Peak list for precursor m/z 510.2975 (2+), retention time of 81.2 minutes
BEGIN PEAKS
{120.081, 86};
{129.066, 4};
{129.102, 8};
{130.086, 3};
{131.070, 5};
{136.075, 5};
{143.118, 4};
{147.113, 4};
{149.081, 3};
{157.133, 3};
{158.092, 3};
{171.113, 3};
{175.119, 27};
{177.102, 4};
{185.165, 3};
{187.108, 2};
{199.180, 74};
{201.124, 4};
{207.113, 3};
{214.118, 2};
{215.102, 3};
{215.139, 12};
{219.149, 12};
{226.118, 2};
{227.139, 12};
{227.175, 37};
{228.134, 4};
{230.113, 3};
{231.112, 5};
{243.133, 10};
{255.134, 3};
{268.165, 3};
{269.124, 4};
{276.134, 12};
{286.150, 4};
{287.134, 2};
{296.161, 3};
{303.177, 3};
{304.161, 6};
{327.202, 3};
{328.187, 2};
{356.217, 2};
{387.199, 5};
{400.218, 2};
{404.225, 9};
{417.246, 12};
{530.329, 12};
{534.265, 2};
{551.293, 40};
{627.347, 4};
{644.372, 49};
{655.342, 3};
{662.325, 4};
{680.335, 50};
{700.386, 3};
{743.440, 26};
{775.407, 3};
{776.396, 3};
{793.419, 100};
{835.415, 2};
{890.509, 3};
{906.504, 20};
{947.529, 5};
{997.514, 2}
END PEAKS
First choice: LLLEFTQR (confidence 0.99)
PTMs: none | Theoretical neutral mass: 1018.5811 Da | Precursor mass error: -0.7 ppm | Intensity explained: 65% | Bonds covered: 7 of 7 | Order not shown by the fragments: none
Fragment ions: 120.08 = imm. F; 158.09 = y1-NH3; 175.12 = y1; 199.18 = a2; 215.14 = LE-CO internal; 227.18 = b2; 230.11 = TQ internal; 243.13 = LE internal; 286.15 = y2-NH3; 303.18 = y2; 356.22 = LLE internal; 387.20 = y3-NH3; 404.23 = y3; 534.27 = y4-NH3; 551.29 = y4; 662.33 = y5-H2O; 680.34 = y5; 775.41 = y6-H2O; 776.40 = y6-NH3; 793.42 = y6; 906.50 = y7

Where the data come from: Taxon: Marchantia polymorpha. Digestion: trypsin. The fragmentation method was HCD, and the measurements were made on Orbitrap Exploris 480.